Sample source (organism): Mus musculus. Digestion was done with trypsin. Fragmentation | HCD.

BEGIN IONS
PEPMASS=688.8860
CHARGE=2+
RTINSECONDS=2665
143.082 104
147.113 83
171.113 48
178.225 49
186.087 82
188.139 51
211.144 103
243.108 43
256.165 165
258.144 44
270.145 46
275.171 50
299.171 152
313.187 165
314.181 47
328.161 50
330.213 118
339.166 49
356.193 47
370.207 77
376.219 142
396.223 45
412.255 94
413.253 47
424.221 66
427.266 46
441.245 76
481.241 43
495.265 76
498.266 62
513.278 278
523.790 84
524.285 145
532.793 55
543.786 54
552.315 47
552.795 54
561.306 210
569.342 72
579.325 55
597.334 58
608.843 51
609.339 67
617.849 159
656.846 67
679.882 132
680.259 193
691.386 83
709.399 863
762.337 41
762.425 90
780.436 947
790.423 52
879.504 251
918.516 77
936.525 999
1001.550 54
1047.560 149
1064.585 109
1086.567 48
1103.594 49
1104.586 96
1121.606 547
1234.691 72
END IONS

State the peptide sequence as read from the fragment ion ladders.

With m/z 688.8860 and charge 2+, the precursor has a neutral mass of 1375.757 Da.

y series, C-terminal end first, starting from the mass of water plus a proton (19.018):
y1 147.113: +128.095 = K
y2 275.171: +128.058 = Q
y3 376.219: +101.048 = T
y4 513.278: +137.059 = H
y6 709.399: +196.121 = a gap that fits P + V (order open)
y7 780.436: +71.037 = A
y8 879.504: +99.068 = V
y9 936.525: +57.021 = G
y10 1064.585: +128.060 = Q
y11 1121.606: +57.021 = G
y12 1234.691: +113.085 = L/I
MH+ - last y ion: 142.07 = possibly A + A

Start at 1.007 (a proton) and follow the b series from the N-terminus:
b2 143.082: +142.075 = possibly A + A
b3 256.165: +113.083 = L/I
b4 313.187: +57.022 = G
b5 441.245: +128.058 = Q
b6 498.266: +57.021 = G
b7 597.334: +99.068 = V
b ion 1001.550: +404.216 = a gap that this step does not resolve
The whole peptide (MH+ - H2O) lies 357.20 above the last b ion, matching a gap that this step does not resolve

Partial sequence: (142.075 Da)LGQGVA(196.121 Da)HTQK. Leu and Ile weigh the same, so both are written L.

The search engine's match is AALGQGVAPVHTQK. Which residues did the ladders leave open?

Gap 142.075 -> AA (142.074)
Gap 196.121 -> PV (196.121)
The whole peptide comes to 1375.757 Da, against 1375.757 measured.

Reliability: secure, 99%
Ion assignments:
143.08,b2
147.11,y1
171.11,int(LG)
186.09,int(GQ)
243.11,int(GQG)
256.17,b3
258.14,y2-17
275.17,y2
299.17,int(LGQ)
313.19,b4
356.19,int(LGQG)
370.21,int(ALGQ)
376.22,y3
413.25,a5
424.22,b5-17
441.25,b5
481.24,b6-17
495.27,y4-18
498.27,b6
513.28,y4
523.79,y10-18^2+
524.29,y10-17^2+
532.79,y10^2+
552.80,y11-17^2+
561.31,y11^2+
569.34,a7
579.33,b7-18
597.33,b7
608.84,y12-18^2+
609.34,y12-17^2+
617.85,y12^2+
679.88,precursor-18^2+
691.39,y6-18
709.40,y6
762.43,y7-18
780.44,y7
879.50,y8
918.52,y9-18
936.53,y9
1001.55,b11
1047.56,y10-17
1064.59,y10
1103.59,y11-18
1104.59,y11-17
1121.61,y11
1234.69,y12